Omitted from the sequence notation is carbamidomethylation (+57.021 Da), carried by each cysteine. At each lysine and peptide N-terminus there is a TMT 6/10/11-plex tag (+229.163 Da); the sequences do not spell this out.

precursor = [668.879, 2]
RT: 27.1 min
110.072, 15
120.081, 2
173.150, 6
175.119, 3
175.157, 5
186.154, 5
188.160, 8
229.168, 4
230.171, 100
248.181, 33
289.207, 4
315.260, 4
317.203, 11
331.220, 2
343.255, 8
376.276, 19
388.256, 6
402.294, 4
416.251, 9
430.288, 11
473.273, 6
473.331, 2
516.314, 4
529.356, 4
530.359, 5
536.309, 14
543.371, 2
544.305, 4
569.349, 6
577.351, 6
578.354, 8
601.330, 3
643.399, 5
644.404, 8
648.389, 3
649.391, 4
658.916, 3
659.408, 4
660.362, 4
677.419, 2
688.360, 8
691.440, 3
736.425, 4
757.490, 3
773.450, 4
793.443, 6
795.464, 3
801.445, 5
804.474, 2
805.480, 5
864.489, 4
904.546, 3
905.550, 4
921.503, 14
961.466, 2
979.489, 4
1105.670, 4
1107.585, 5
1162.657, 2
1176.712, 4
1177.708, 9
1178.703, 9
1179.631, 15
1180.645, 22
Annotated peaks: cleaved tag (230.171), y1 (376.276), a1 (388.256), b1 (416.251), b2 (473.273), a3 (516.314), y2 (536.309), b3 (544.305), b4 (601.330), y3 (649.391), prec-NH3++ (660.362), b5 (688.360), y4 (736.425), a6 (773.450), y5 (793.443), b6 (801.445), y6 (864.489), y7 (921.503), b7 (961.466)
ID: WGAGSICK, secure
Matched intensity: 44%
Cleavages seen: 7 of 7
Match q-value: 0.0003
Source protein: Plasma alpha-L-fucosidase (FUCA2, Q9BTY2)

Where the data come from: The sample derives from Homo sapiens. Sample details: run type: fraction series; material: synovial tissue; mixed groups: rheumatoid arthritis pools and osteoarthritis pools; extract: high pH reversed-phase peptide fraction. The protease used was trypsin. These are HCD spectra acquired on Q Exactive.